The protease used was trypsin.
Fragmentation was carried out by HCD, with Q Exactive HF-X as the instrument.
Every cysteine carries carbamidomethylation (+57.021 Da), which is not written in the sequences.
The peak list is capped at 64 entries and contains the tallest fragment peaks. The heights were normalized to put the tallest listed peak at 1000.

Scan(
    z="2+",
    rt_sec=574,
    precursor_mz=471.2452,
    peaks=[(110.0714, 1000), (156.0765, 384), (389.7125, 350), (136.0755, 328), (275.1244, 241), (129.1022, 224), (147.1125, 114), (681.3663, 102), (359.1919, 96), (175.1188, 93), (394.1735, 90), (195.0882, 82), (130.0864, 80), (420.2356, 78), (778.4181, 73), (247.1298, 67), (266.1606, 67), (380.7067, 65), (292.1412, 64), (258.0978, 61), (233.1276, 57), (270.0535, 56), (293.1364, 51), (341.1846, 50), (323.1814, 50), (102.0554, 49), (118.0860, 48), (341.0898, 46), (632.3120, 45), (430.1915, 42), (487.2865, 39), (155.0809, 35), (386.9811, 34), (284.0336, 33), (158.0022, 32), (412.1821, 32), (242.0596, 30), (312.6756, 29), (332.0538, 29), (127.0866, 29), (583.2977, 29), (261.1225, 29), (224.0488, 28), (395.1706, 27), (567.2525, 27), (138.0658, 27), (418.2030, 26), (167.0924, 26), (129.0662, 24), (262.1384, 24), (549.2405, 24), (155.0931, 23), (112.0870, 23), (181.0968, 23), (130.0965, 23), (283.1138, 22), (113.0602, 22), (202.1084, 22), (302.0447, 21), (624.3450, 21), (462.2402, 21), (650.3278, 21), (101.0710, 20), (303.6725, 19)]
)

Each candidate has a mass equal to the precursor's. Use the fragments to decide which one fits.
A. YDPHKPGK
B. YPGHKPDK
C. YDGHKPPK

Answer: B
Count the b and y ions that match: 3 for A, 12 for B and 3 for C.

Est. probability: 99%
Explained peaks:
imm. H	110.07
int PG-CO	127.09
y1-H2O	129.10
y1-NH3	130.09
imm. Y	136.08
y1	147.11
int PG	155.08
int GH-CO	167.09
int GH	195.09
a2	233.13
b2	261.12
y2	262.14
int HK	266.16
int PGH	292.14
y5-H2O++	303.67
y5++	312.68
int GHK	323.18
y6++	341.18
y3	359.19
y7-H2O++	380.71
y7++	389.71
int PGHK	420.24
prec-H2O++	462.24
y4	487.29
b5	583.30
y5	624.35
int PGHKPD	632.31
y6	681.37
y7	778.42